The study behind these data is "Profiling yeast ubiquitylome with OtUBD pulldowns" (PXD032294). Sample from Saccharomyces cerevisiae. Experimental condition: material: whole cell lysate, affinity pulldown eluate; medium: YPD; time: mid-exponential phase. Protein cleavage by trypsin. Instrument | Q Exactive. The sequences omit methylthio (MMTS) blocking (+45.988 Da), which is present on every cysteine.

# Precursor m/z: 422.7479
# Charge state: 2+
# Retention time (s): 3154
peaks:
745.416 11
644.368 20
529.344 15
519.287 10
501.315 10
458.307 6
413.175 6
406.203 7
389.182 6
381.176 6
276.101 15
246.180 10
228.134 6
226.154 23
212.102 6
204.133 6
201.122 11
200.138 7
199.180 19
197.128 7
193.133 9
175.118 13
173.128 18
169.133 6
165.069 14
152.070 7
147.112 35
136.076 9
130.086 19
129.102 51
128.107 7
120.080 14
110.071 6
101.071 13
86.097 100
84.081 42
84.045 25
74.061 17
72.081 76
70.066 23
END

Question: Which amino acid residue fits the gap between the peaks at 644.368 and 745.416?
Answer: The distance between the peaks is 101.048, which fits the residue mass of threonine (T), 101.048.

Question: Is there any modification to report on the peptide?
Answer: Modifications to report: none.

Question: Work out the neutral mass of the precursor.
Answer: First m/z − 1.00728, then × 2: 843.481 Da.

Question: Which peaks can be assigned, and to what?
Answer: 175.118 = y1; 458.307 = y4; 529.344 = y5; 644.368 = y6; 745.416 = y7; 201.122 = b2; 173.128 = a2; 72.081 = Imm-V; 74.061 = Imm-T; 86.097 = Imm-L/I

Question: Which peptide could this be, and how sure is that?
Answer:
1) VTDALAVR	very high

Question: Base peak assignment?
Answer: It is Imm-L/I at m/z 86.097: the immonium ion of leucine or isoleucine.

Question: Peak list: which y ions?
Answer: y1, y4, y5, y6 and y7.

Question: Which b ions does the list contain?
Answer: b2.

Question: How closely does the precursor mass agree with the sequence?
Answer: m/z (calc) = 422.7480; error = -0.2 ppm.